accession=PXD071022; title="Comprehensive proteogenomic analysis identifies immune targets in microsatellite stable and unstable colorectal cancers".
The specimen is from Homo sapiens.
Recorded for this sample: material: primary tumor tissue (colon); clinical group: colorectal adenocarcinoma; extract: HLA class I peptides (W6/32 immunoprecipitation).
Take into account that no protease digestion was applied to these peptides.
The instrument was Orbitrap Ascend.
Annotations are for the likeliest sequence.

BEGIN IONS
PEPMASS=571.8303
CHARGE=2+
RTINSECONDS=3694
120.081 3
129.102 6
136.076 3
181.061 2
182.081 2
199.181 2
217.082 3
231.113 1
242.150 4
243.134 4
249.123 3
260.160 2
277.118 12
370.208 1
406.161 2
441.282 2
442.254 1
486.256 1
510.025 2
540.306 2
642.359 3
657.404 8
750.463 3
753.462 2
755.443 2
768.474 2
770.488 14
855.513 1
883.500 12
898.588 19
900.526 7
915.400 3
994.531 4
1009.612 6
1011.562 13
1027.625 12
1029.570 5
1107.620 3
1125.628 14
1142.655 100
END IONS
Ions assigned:
ion	m/z
y2 +QL	260.160
y5 +RLQ	657.404
y6 +L	770.488
y7 +K	898.588
y8 +E	1027.625
b4	486.256
b5 +R	642.359
b6 +L	755.443
b7 +Q	883.500
b7²⁺	442.254
b8 +Q	1011.562
y2-H2O	242.150
y2-NH3	243.134
y3-H2O	370.208
y6-NH3	753.462
y7-NH3²⁺	441.282
y8-H2O	1009.612
b8-NH3	994.531
a2	217.082
prec	1142.655
Best hit: DEKLRLQQL, 99%
PTMs: none; Precursor error: +0.5 ppm; Explained intensity: 74%; Backbone bonds with an ion: 8 of 8; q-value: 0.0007; Protein's organism: Homo sapiens; Neutral mass: 1141.646 Da